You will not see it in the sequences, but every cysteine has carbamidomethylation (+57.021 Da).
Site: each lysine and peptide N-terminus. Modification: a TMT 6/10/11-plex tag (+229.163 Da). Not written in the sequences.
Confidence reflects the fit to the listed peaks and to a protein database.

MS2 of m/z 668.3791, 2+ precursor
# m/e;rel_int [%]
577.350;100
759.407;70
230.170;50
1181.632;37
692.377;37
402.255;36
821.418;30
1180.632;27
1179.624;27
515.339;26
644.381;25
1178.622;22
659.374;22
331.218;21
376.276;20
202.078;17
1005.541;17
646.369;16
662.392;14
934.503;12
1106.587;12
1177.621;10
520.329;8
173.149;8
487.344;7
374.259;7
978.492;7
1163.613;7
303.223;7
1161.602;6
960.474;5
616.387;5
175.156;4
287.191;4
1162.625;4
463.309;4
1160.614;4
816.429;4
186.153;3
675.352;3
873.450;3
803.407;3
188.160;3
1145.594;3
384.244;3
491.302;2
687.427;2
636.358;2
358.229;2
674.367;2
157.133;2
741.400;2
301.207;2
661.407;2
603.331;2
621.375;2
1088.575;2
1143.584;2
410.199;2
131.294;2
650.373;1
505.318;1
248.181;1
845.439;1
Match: TAIEN[Deamidated]GGSK (50%) / TALEN[Deamidated]GGSK (50%)
The I/L forms fit the peaks equally well.
Labelled peaks (top candidate): 230.170 = cleaved tag, 303.223 = a1, 331.218 = b1, 374.259 = a2, 376.276 = y1, 384.244 = b2-H2O, 402.255 = b2, 463.309 = y2, 487.344 = a3, 515.339 = b3, 520.329 = y3, 577.350 = y4, 616.387 = a4, 644.381 = b4, 659.374 = parent-H2O++, 674.367 = y5-H2O, 675.352 = y5-NH3, 692.377 = y5, 741.400 = b5-H2O, 759.407 = b5, 803.407 = y6-H2O, 816.429 = b6, 821.418 = y6, 873.450 = b7, 934.503 = y7, 960.474 = b8, 1005.541 = y8

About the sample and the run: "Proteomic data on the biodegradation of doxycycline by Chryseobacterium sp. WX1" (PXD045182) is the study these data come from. The sample analysed here came from Chryseobacterium sp. P567. Conditions of this sample: strain: WX1; material: cells; time: 24 h; medium: doxycycline degradation medium. The protease here was trypsin. Acquired on Orbitrap Exploris 480 with HCD.